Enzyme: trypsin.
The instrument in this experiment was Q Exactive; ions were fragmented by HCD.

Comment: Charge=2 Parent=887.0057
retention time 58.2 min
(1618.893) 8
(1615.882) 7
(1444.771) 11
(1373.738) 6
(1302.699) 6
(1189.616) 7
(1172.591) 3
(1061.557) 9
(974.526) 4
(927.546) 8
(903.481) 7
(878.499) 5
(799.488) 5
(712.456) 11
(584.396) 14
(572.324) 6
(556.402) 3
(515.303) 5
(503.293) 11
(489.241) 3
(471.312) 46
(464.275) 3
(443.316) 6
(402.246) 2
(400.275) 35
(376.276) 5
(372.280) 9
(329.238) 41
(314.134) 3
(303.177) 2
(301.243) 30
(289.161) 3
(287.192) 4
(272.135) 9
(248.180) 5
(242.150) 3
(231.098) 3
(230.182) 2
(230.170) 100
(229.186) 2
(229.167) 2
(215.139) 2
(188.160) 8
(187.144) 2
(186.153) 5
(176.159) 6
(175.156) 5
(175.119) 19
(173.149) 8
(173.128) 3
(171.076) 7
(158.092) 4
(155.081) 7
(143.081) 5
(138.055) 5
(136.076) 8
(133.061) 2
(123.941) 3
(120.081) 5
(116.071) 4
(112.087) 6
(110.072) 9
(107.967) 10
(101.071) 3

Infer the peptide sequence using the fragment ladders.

Taking the precursor at m/z 887.0057 with its charge of 2+, we get a neutral mass of 1771.997 Da.

The y ions, taken from the C-terminus, build up from water plus a proton (19.018):
y1 175.119: +156.101 = R
y2 289.161: +114.042 = N
y3 402.246: +113.085 = L/I
y4 503.293: +101.047 = T
y? 903.481: +400.188 = an unassigned stretch
y? 974.526: +71.045 = A
y? 1061.557: +87.031 = S
y? 1189.616: +128.059 = Q
y? 1302.699: +113.083 = L/I
y? 1373.738: +71.039 = A
y? 1444.771: +71.033 = A
End of the y ladder to MH+: 328.23 = V with the terminal +229.16

Reading from the N-terminal end, the b series starts at a proton (1.007):
b1 329.238: +328.231 = V with the terminal +229.16
b2 400.275: +71.037 = A
b3 471.312: +71.037 = A
b4 584.396: +113.084 = L/I
b5 712.456: +128.060 = Q
b6 799.488: +87.032 = S
b? 927.546: +128.058 = a gap that fits Q, or A + G (order open)

Between the cleavages of b 927.546 and y 903.481, by the precursor mass: 57.02 = G
Between the cleavages of b 927.546 and y 503.293, by the precursor mass: 343.17 = an unassigned stretch

Sequence with mass gaps: (tmt)-VAALQSAG(343.17 Da)TLNR. I and L are not distinguished.

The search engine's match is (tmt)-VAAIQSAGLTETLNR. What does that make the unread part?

343.17 Da is LTE, whose residues add up to 343.174.
The peptide's calculated mass is 1772.000 Da.

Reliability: very strong, 99%
Peak labels:
101.071 → Q immonium
112.087 → R-NH3 immonium
143.081 → internal AA
158.092 → y1-NH3
175.119 → y1
187.144 → internal LT-CO
215.139 → internal LT
230.170 → whole tag
231.098 → internal TE
242.150 → internal IQ
272.135 → y2-NH3
289.161 → y2
301.243 → a1
329.238 → b1
372.280 → a2
400.275 → b2
402.246 → y3
443.316 → a3
471.312 → b3
503.293 → y4
556.402 → a4
584.396 → b4
712.456 → b5
799.488 → b6
878.499 → prec-NH3++
903.481 → y8
927.546 → b8
974.526 → y9
1061.557 → y10
1172.591 → y11-NH3
1189.616 → y11
1302.699 → y12
1373.738 → y13
1444.771 → y14